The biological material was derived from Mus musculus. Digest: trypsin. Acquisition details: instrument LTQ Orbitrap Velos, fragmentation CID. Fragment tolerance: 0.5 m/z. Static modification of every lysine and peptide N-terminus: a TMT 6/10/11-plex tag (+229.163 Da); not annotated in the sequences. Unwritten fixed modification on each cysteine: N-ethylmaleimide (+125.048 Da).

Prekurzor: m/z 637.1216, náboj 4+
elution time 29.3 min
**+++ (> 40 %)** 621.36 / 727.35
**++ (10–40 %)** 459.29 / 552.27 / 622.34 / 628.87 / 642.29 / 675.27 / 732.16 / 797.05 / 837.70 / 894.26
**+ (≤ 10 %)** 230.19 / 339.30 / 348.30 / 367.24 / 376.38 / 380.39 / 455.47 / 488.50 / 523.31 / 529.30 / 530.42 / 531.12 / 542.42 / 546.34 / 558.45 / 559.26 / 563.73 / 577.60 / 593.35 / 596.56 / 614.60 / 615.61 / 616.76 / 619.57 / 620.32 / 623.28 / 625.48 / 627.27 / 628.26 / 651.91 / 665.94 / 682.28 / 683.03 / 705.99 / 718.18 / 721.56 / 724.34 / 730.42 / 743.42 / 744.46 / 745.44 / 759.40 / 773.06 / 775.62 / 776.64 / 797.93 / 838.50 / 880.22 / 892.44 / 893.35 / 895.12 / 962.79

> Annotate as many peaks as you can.
y1 +K 376.38, y2 +M(+15.99) 523.31, y3 +V 622.34, y10^3+ 552.27, y15^3+ 727.35, b1 +H 367.24, b3 +PE 593.35, b6 +LAD 892.44, b9^2+ +KNV 732.16, b11^2+ +PN 837.70, b12^2+ +L 894.26, b13^3+ +H 642.29, b14^3+ +V 675.27, a1 339.30, y3 isotope 623.28, b6 isotope 893.35

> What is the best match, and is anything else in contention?
HPELADKNVPNLHVM(+15.99)K, almost certain

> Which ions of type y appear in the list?
y1, y2, y3, y10 and y15.